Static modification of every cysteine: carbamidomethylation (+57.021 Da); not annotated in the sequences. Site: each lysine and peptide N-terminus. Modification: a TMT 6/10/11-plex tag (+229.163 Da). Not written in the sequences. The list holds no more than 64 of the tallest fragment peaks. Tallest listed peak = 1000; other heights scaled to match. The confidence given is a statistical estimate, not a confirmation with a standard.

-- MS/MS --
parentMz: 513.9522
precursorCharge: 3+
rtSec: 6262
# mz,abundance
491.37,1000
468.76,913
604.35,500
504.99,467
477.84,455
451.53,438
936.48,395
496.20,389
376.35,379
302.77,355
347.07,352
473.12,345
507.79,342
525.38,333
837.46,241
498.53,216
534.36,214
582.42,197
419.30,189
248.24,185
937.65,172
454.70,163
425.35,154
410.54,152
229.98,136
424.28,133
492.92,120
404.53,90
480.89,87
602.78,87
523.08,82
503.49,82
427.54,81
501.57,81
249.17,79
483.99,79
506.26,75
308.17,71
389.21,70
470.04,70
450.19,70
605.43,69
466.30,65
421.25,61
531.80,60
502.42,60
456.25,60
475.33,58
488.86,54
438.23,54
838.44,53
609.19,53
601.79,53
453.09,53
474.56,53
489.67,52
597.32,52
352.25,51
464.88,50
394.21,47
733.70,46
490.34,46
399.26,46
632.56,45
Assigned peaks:
376.35,y1
604.35,y3
302.77,y3++
582.42,y9++
936.48,b7
468.76,b7++
424.28,b6-H2O++
491.37,y2 or b2
525.38,y8++ or b8++
605.43,y3 13C
937.65,b7 13C
Ranking:
  FNGSTEALDK (confidence 0.98)
Calculated mass: 1538.8346 Da
Precursor error: +0.1 ppm
Bonds covered: 3 of 9
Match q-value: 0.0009
Taxon: Homo sapiens
Measured neutral mass: 1538.835 Da
Order not shown by the fragments: N2-A7, L8-D9

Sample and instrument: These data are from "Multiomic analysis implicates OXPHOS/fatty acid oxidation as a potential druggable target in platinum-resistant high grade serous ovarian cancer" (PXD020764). The biological material was derived from Homo sapiens. Experimental condition: material: cells; health: high grade serous ovarian cancer; extract: acetyl-lysine peptide enrichment (acetylome); multiplexed conditions: cell line pairs (platinum-sensitive and resistant), carboplatin 8 h, 24 h or vehicle, plus bridge channel. The digest was prepared with trypsin. The measurements used Orbitrap Fusion as the mass spectrometer and CID for fragmentation. The fragment scans are low resolution (about ±0.5 m/z).